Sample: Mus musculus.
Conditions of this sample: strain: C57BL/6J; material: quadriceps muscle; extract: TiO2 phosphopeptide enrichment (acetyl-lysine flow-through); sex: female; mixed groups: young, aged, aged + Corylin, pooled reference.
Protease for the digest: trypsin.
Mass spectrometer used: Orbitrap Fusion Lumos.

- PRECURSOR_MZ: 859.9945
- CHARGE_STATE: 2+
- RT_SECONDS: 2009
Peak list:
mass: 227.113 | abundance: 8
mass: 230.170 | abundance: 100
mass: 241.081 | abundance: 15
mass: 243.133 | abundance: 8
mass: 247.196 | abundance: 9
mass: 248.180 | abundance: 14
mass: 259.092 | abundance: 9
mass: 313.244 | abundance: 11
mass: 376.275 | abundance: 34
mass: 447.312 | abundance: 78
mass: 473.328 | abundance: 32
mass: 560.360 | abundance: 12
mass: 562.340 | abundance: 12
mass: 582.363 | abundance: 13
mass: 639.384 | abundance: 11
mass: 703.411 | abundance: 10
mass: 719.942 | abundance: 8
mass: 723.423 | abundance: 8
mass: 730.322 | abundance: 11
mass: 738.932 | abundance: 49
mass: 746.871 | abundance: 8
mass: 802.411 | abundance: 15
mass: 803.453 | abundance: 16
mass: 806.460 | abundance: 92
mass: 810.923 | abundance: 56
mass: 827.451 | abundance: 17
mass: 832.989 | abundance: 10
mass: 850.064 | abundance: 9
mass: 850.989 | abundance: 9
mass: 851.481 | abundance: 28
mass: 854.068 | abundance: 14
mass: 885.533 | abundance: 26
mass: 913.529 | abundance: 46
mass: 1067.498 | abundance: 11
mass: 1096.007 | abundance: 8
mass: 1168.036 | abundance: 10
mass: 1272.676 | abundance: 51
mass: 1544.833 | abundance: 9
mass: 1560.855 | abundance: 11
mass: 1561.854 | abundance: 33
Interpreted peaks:
m/z 376.28: y1 +K[+229.1629]
m/z 447.31: y2 +A
m/z 562.34: y3 +D
m/z 806.46: y5 +PF
m/z 582.36: y6^2 +K[+229.1629]
m/z 639.38: y7^2 +N
m/z 703.41: y8^2 +Q
m/z 738.93: y9^2 +A
m/z 803.45: y10^2 +E
m/z 243.13: b2 +IE
m/z 913.53: b6
m/z 1272.68: b9 +PFD
m/z 885.53: a6
m/z 850.99: precursor-H2O^2
m/z 851.48: precursor-NH3^2
m/z 230.17: whole tag
First choice: IEAQNK[+229.1629]PFDAK[+229.1629]
Posterior probability: 0.99
Chemical formula: C72[13C]8H129N17[15N]2O22 | Calculated mass: 1717.9769 Da | Error: -1.4 ppm | Matched intensity: 63% | Bonds covered: 9 of 10 | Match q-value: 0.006 | Measured neutral mass: 1717.974 Da | Residues the ladder does not order: P7-F8